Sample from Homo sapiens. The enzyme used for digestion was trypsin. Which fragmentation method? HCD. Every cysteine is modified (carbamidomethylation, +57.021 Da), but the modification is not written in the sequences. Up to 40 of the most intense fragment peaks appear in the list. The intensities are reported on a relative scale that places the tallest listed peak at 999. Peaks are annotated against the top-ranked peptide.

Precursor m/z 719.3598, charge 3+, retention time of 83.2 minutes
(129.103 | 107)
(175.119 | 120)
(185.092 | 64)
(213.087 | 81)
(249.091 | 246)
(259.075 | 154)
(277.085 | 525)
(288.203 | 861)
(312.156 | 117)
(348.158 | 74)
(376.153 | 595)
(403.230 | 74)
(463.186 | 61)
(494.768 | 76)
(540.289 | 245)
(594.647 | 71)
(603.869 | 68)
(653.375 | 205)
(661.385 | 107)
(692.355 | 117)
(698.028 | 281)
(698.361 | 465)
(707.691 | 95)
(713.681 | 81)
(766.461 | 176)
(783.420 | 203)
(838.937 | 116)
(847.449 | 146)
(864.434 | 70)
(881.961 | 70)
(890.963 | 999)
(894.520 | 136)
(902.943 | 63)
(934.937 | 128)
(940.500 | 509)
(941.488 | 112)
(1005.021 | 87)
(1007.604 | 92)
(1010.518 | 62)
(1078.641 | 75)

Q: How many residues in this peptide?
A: 18 residues in total.

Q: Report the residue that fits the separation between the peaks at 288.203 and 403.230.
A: The distance between the peaks is 115.027, which fits the residue mass of aspartate (D), 115.027.

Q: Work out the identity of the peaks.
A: 175.119 -> y1 | 213.087 -> b2-CH4SO | 249.091 -> a2 | 259.075 -> b2-H2O | 277.085 -> b2 | 288.203 -> y2 | 312.156 -> b3-CH4SO | 348.158 -> a3 | 376.153 -> b3 | 403.230 -> y3 | 463.186 -> b4 | 540.289 -> y4 | 603.869 -> y10^2+ | 653.375 -> y5 | 661.385 -> y11^2+ | 698.028 -> p-CH4SO^3+ | 698.361 -> p-CH4SO^3+ isotope | 713.681 -> p-NH3^3+ | 766.461 -> y6 | 783.420 -> y13^2+ | 838.937 -> y14-NH3^2+ | 847.449 -> y14^2+ | 881.961 -> y15-H2O^2+ | 890.963 -> y15^2+ | 894.520 -> y7 | 934.937 -> b16^2+ | 940.500 -> y16^2+ | 1005.021 -> y17^2+ | 1007.604 -> y8 | 1078.641 -> y9

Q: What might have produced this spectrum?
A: M[Oxidation]EVSQEDDKALQLLHDIR, 0.99

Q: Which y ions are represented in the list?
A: y1, y2, y3, y4, y5, y6, y7, y8, y9, y10, y11, y13, y14, y15, y16 and y17.

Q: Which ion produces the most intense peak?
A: m/z 890.963 = y15^2+; the last 15 residues (SQEDDKALQLLHDIR), charge 2+.

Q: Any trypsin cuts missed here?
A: n = 1; after K9.